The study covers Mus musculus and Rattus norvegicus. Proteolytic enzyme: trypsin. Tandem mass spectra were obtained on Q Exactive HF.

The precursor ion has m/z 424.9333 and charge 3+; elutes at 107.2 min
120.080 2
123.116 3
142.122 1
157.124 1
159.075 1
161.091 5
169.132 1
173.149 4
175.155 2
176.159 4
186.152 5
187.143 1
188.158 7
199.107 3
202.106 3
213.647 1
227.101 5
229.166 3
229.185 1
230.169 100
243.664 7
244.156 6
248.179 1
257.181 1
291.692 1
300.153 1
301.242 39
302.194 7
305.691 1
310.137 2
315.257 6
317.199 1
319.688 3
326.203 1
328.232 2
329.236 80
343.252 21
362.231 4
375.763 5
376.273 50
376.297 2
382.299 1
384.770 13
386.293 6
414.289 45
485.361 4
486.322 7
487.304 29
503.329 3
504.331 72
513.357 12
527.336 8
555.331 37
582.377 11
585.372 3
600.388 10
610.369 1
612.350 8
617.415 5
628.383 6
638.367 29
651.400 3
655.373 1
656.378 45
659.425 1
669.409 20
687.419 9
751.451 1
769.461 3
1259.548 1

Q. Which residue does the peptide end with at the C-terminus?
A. It is lysine (K).

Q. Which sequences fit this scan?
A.
  [TMT6plex]-VPETIQK[TMT6plex] [95%]

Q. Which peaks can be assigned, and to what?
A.
m/z 199.107: int(PE-CO)
m/z 227.101: int(PE)
m/z 230.169: intact tag
m/z 244.156: y_2-NH3^2
m/z 301.242: a_1
m/z 329.236: b_1
m/z 376.273: y_1
m/z 486.322: y_2-H2O
m/z 487.304: y_2-NH3
m/z 504.331: y_2
m/z 527.336: a_3
m/z 555.331: b_3
m/z 600.388: y_3-NH3
m/z 617.415: y_3
m/z 628.383: a_4
m/z 638.367: b_4-H2O
m/z 656.378: b_4
m/z 751.451: b_5-H2O
m/z 769.461: b_5

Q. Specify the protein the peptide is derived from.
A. GTP:AMP phosphotransferase AK3, mitochondrial (Ak3, P29411, Rattus norvegicus), residues 216 to 222.

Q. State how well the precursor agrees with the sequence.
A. That is an error of -5.8 ppm, since the calculated m/z is 424.9358.

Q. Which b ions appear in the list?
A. b1, b3, b4 and b5.